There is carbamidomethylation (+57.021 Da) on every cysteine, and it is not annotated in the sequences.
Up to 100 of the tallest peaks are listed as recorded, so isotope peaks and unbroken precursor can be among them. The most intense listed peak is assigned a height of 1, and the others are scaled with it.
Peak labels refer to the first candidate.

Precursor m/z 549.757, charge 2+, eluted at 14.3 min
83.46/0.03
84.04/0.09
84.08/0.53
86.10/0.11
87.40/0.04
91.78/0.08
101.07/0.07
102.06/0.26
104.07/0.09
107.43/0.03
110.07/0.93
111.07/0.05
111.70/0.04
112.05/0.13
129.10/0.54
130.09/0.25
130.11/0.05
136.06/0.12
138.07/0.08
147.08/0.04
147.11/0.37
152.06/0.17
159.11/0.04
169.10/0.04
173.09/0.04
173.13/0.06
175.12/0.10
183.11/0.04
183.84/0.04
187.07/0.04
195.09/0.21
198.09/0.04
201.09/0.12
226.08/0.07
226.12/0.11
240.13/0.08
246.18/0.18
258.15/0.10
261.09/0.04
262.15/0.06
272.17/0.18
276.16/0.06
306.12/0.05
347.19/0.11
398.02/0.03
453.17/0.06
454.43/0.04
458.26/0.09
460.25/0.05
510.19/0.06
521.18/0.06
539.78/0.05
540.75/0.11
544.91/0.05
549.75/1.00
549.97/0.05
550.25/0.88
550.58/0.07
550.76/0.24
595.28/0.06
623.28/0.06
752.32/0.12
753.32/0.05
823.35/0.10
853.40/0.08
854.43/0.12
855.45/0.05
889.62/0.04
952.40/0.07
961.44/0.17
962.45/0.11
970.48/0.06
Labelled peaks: 84.04 (immonium E-H2O), 84.08 (immonium K-NH3), 86.10 (immonium L/I), 102.06 (immonium E), 110.07 (immonium H), 111.07 (immonium H isotope), 129.10 (y1-H2O), 130.09 (y1-NH3), 130.11 (y1-H2O isotope), 147.11 (y1), 173.09 (internal EA-CO), 187.07 (internal GE), 195.09 (b2), 201.09 (internal EA), 258.15 (y2-H2O), 276.16 (y2), 306.12 (b3-H2O), 347.19 (y3), 453.17 (b4), 510.19 (b5), 540.75 (prec-H2O^2), 549.75 (prec^2), 550.25 (prec^2 isotope), 595.28 (a6), 623.28 (b6), 752.32 (b7), 753.32 (b7 isotope), 823.35 (b8), 952.40 (b9), 961.44 (y9), 962.45 (y9 isotope)
Candidates: {"HGEEGIEAEK": "confident"}
Calculated monoisotopic mass: 1097.4989 Da; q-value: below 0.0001; Organism: Mus musculus; Neutral mass: 1097.499 Da

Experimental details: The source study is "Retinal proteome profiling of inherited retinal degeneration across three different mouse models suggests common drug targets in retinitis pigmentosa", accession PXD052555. Sample origin: Mus musculus. Sample conditions: material: retina; genotype: wild type; health: healthy; time: postnatal day 38; setting: dark rearing to postnatal day 28, then cyclic light rearing for 9 days; sex: male. For digestion, trypsin was used. Instrument: Q Exactive; fragmentation: HCD.